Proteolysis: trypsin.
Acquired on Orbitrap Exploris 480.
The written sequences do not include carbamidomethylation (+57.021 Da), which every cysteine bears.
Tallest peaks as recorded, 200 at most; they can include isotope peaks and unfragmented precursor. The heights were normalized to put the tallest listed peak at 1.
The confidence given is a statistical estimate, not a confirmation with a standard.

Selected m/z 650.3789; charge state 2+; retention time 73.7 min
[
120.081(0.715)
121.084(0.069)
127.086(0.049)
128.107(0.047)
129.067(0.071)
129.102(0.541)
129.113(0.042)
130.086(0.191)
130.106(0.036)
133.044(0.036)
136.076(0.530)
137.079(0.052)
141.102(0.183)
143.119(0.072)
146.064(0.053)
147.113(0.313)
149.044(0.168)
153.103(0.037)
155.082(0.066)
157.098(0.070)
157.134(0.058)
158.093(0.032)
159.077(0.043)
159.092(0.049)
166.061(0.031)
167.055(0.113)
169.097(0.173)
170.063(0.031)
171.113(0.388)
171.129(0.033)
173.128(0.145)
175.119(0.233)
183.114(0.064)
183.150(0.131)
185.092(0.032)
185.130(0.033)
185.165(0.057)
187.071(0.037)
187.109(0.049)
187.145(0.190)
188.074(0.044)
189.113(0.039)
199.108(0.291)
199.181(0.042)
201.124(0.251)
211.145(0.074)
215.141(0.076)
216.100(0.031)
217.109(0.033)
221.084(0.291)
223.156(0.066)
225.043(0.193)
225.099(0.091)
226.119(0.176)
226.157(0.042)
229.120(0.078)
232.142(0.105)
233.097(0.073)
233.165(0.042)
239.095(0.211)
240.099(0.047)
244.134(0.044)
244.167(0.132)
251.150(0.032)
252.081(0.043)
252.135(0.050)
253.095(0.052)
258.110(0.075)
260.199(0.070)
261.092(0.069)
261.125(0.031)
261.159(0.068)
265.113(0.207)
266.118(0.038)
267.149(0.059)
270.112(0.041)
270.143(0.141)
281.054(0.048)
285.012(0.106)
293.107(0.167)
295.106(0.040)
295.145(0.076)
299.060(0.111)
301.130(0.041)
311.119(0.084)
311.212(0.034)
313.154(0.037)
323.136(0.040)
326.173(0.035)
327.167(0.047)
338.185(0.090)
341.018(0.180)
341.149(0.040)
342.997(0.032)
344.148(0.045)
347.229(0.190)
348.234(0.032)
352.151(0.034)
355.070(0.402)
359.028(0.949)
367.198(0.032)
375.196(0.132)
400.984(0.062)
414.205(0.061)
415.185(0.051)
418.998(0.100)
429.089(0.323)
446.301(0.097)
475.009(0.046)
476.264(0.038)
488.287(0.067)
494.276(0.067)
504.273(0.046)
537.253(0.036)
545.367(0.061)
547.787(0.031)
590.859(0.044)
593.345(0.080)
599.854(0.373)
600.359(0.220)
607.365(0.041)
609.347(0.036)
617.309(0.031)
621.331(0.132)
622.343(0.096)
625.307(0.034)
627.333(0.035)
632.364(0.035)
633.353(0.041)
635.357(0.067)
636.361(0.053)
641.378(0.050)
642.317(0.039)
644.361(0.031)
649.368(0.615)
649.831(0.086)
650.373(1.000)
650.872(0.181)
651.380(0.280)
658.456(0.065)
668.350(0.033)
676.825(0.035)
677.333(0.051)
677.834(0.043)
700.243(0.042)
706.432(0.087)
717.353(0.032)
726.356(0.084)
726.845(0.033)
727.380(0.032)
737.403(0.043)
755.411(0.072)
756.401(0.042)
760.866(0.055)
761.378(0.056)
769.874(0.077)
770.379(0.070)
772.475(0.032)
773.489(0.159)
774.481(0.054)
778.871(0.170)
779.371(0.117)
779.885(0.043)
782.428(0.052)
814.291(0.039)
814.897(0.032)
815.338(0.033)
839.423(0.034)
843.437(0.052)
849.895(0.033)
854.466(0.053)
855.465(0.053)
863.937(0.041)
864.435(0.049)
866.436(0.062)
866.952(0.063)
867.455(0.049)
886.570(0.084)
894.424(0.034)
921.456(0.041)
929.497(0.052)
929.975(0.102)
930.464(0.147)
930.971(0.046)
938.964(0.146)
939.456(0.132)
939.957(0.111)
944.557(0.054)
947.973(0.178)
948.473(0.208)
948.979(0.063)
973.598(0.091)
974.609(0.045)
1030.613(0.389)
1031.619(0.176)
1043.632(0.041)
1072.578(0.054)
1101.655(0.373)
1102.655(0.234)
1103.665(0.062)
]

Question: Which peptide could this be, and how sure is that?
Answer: {"TPAGSIDLVVSLK": 0.99}

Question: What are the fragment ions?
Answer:
y(1)-H2O 129.102
y(10) 1030.613
a(2) 171.113
y(11) 1101.655
y(12)^2 599.854
y(1) 147.113
b(2) 199.108
y(11) isotope 1102.655
y(12)^2 isotope 600.359
y(1)-NH3 130.086
y(3) 347.229
internal-PAG 226.119
y(10) isotope 1031.619
y(7) 773.489
b(3) 270.143
y(4) 446.301
y(9) 973.598
y(8) 886.570
b(8) 755.411
y(2) 260.199
y(6) 658.456
y(11) 2nd isotope 1103.665
b(5) 414.205
y(5) 545.367
b(9) 854.466
b(9) isotope 855.465
b(3)-H2O 252.135
precursor-H2O^2 641.378
b(4) 327.167
y(9) isotope 974.609
y(12)-H2O^2 590.859
b(7) 642.317
internal-PAGS 313.154
y(1)-H2O isotope 130.106
y(3) isotope 348.234
internal-AGS 216.100

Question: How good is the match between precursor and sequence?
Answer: The error is -1.0 ppm, given a calculated m/z of 650.3796.

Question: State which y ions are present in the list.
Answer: y1, y2, y3, y4, y5, y6, y7, y8, y9, y10, y11 and y12.